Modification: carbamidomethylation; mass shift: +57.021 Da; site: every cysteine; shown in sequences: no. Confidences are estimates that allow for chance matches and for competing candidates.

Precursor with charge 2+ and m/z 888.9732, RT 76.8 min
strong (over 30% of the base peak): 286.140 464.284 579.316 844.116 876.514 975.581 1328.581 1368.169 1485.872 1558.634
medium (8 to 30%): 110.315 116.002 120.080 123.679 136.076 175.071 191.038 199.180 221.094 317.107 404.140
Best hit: SSGGDLGEVVALLN(deam)GLFK
Certainty: very likely, 90%
Lower-ranked matches: none in contention
Mods: deamidation on N14; Calculated monoisotopic mass: 1775.9305 Da; Cleavages seen: 6 of 17; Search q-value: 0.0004; Neutral mass: 1775.932 Da
Fragment annotation: 120.080 imm F, 175.071 b2, 286.140 int(GDL), 317.107 int(SGGD), 404.140 b5, 464.284 y4, 579.316 y5, 876.514 y8, 975.581 y9

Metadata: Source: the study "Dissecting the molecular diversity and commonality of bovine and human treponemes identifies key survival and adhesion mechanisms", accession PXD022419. The sample: organism: Treponema pedis; material: cell pellet. The protease used was trypsin. What were the spectra measured on? Q Exactive.